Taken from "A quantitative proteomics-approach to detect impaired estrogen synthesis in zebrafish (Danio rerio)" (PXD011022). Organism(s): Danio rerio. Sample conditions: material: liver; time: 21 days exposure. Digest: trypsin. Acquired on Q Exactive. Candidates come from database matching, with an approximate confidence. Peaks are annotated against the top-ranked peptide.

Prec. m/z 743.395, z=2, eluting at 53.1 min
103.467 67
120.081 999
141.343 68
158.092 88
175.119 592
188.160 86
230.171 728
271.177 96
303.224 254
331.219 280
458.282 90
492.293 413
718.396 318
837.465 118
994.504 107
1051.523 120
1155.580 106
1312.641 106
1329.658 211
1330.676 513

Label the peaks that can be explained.
175.119 = y1 +R, 492.293 = y4 +GFL, 1155.580 = y10, 331.219 = b1 +[+229.1629]-T, 718.396 = b5, 994.504 = b7 +FE, 1051.523 = b8 +G, 158.092 = y1-NH3, 271.177 = y2-NH3, 303.224 = a1, 120.081 = imm(F), 230.171 = tag ion

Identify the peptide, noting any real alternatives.
[+229.1629]-TTQTGFEGFLR
Chance of being right: 0.99
Alternatives: none found

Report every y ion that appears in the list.
y1, y4 and y10.